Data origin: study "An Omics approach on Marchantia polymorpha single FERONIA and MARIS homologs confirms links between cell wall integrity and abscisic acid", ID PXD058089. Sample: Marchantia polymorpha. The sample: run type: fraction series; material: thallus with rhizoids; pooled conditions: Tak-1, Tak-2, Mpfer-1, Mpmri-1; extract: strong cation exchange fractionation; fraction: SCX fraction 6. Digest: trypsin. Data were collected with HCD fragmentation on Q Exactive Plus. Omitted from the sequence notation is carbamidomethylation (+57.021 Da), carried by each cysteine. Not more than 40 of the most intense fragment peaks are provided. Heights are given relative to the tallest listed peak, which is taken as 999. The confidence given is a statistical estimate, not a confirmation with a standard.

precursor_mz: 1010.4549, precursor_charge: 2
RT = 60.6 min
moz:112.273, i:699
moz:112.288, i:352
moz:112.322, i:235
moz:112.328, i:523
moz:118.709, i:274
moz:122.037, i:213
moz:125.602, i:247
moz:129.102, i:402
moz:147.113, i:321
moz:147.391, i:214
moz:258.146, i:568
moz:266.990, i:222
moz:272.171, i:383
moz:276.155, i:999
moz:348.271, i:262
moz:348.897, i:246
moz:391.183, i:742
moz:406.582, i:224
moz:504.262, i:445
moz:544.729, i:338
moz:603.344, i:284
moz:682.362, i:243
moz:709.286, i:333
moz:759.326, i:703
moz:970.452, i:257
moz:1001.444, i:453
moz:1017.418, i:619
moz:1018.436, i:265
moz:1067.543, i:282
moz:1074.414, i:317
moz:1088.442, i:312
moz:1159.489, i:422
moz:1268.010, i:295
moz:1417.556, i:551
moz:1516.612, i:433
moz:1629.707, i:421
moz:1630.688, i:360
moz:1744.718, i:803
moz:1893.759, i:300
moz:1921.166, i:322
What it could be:
1) ASAREEDEEAAEEVIDEK (prob. 99%)
Formula: C81H130N22O38
Calculated mass: 2018.8916 Da
Share of listed intensity explained: 58%
Backbone bonds with an ion: 9 of 17
Organism: Marchantia polymorpha
Order not shown by the fragments: A1-D7
Marked peaks:
y1-H2O: 129.102
y1: 147.113
y2-H2O: 258.146
y2: 276.155
y3: 391.183
y4: 504.262
b10++: 544.729
y5: 603.344
b13++: 709.286
b7: 759.326
p-H2O++: 1001.444
b9: 1017.418
b10: 1088.442
b11: 1159.489
b13: 1417.556
b14: 1516.612
b15: 1629.707
b16: 1744.718